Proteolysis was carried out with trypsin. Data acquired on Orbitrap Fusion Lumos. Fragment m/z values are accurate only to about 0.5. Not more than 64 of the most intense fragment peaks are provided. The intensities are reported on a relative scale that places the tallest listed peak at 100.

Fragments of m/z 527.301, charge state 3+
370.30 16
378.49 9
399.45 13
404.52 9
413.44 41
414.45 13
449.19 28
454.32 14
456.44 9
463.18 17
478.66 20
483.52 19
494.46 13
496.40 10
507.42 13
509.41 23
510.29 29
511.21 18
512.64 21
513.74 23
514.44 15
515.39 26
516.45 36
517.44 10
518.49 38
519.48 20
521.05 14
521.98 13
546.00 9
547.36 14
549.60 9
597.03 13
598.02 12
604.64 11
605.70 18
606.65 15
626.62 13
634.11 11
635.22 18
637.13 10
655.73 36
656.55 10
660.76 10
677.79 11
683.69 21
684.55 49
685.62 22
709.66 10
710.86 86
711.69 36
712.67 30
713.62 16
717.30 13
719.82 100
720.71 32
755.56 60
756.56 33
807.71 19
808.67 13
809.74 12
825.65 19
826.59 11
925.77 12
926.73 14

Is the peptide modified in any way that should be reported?
Yes (oxidation to kynurenine on W12).

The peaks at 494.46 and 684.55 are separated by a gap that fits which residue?
A gap of 190.09 fits tryptophan (W) with oxidation to kynurenine, residue mass 190.07.

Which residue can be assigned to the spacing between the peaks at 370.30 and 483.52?
The gap equals 113.22 and corresponds to leucine or isoleucine (L/I), which has a residue mass of 113.08.

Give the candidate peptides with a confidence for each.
{"AAGAVIATGIAW(kyn)TVFK": "90%"}

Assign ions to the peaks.
  370.30 b5
  413.44 b10(2+)
  449.19 b11(2+)
  483.52 b6
  494.46 y4
  549.60 y10(2+)
  655.73 y12(2+)
  684.55 y5
  685.62 y5 iso1
  719.82 y14(2+)
  755.56 y6
  756.56 y6 iso1
  825.65 b10
  826.59 b10 iso1
  925.77 y8